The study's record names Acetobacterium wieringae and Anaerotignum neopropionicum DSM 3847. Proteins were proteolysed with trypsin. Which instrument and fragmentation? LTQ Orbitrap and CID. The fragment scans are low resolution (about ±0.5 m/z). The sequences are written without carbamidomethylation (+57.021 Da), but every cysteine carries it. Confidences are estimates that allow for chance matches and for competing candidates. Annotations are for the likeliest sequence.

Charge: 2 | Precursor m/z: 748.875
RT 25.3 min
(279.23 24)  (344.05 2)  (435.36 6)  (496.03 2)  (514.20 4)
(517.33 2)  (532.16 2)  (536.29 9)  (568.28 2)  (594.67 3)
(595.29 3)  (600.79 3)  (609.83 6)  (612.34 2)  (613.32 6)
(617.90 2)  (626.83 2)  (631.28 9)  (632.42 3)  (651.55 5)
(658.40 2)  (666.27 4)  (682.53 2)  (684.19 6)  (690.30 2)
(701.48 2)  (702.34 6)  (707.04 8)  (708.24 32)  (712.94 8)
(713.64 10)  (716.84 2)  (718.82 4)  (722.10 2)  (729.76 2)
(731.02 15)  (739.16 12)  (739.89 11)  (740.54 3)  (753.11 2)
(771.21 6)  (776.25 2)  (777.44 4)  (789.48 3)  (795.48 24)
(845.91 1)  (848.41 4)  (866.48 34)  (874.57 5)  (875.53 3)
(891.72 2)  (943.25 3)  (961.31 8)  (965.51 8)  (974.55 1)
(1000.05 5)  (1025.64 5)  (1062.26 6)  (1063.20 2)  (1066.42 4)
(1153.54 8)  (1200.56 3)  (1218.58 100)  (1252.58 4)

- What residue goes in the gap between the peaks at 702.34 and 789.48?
  A gap of 87.14 fits serine (S), residue mass 87.03.

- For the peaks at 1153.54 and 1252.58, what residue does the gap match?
  Measured gap 99.04 versus residue mass 99.07: a match to valine (V).

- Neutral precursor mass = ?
  The calculation (m/z − 1.00728) × 2 returns 1495.735 Da.

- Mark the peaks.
  279.23 = y2; 435.36 = y3; 536.29 = y4; 651.55 = y5; 708.24 = y6; 795.48 = y7; 866.48 = y8; 965.51 = y9; 1066.42 = y10; 1153.54 = y11; 1252.58 = y12; 626.83 = y12²⁺; 631.28 = b6; 702.34 = b7; 789.48 = b8; 961.31 = b10; 1218.58 = b12; 777.44 = y7-H2O; 848.41 = y8-H2O; 514.20 = b5-H2O; 613.32 = b6-H2O; 1200.56 = b12-H2O; 739.89 = p-H2O²⁺; 632.42 = b6 13C

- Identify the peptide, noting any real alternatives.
  IMVSTVASGDTRPY
How sure: almost certain, 99%

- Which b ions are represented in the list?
  b6, b7, b8, b10 and b12.

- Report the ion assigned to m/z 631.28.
  The ion observed at m/z 631.28 is b6. It represents the first 6 residues (IMVSTV), charge 1+.

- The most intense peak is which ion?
  Identity of m/z 1218.58: b12 - the first 12 residues (IMVSTVASGDTR), charge 1+.

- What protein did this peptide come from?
  Tm-1-like ATP-binding domain-containing protein (ACWI_08340, A0A1F2PK02, Acetobacterium wieringae), residues 123 to 136.